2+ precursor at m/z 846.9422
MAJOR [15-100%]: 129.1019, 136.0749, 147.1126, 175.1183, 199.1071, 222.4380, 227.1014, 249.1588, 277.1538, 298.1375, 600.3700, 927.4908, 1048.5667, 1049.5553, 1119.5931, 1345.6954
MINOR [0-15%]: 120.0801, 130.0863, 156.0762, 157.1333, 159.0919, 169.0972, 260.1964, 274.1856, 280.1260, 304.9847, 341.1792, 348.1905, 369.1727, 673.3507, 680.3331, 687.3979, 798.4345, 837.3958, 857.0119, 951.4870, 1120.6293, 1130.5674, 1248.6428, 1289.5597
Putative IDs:
#1 IYAPEAPYTSPDKLK, probability 99%
Modifications: none | Chemical formula: C79H121N17O24 | Precursor error: -4.2 ppm | Matched intensity: 77% | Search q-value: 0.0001 | From protein: Sister chromatid cohesion protein PDS5 homolog B (Pds5b, Q4VA53) | Position in protein: 90-104 | Residues whose order the peaks leave open: I1-Y2, P7-T9, P11-K13
Marked peaks: {"y9": 1048.5667, "int. APE": 298.1375, "b2": 277.1538, "a2": 249.1588, "int. PE": 227.1014, "y1-H2O": 129.1019, "Imm-Y": 136.0749, "y12": 1345.6954, "y1": 147.1126, "y10": 1119.5931, "y5": 600.3700, "int. PE-CO": 199.1071, "y6": 687.3979, "y12(2+)": 673.3507, "b3": 348.1905, "y11": 1248.6428, "int. AP": 169.0972, "int. PDK": 341.1792, "y1-NH3": 130.0863, "int. APEA": 369.1727, "int. APE-H2O": 280.1260, "y2": 260.1964}

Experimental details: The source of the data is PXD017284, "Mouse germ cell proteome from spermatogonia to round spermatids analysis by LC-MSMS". The sample under study is from Mus musculus. Recorded for this sample: material: male germ cells; fraction: fraction 3. Digestion was done with trypsin. Instrument: Q Exactive HF (fragmentation by HCD).